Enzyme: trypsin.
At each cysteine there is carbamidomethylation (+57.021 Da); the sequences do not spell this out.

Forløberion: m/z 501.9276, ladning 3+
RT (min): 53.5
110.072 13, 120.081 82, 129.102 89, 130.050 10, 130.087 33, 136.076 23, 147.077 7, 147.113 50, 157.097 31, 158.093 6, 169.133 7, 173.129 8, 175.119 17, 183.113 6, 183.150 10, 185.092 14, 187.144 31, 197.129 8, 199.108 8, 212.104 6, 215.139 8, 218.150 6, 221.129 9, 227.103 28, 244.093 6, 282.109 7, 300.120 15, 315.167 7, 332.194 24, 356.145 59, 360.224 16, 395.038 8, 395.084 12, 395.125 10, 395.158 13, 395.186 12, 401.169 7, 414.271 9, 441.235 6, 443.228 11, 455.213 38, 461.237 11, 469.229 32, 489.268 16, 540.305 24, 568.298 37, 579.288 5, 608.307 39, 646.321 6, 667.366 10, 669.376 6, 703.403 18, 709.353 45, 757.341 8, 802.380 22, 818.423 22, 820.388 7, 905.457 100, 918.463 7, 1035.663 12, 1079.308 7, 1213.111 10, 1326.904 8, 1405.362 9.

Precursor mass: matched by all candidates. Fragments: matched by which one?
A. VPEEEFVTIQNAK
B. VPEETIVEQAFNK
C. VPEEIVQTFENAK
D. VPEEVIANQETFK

Choice C, VPEEIVQTFENAK. How many b and y ions does each candidate match? 5 for A, 3 for B, 10 for C and 4 for D.

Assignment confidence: high
Fragment annotation: 147.113 [y1 +K], 218.150 [y2 +A], 332.194 [y3 +N], 461.237 [y4 +E], 608.307 [y5 +F], 709.353 [y6 +T], 197.129 [b2 +VP], 455.213 [b4 +EE], 568.298 [b5 +I], 667.366 [b6 +V], 129.102 [y1-H2O], 130.087 [y1-NH3], 315.167 [y3-NH3], 443.228 [y4-H2O], 820.388 [y7-NH3], 918.463 [y8-H2O], 169.133 [a2], 540.305 [a5], 356.145 [int. PEE], 469.229 [int. PEEI], 120.081 [imm(F)]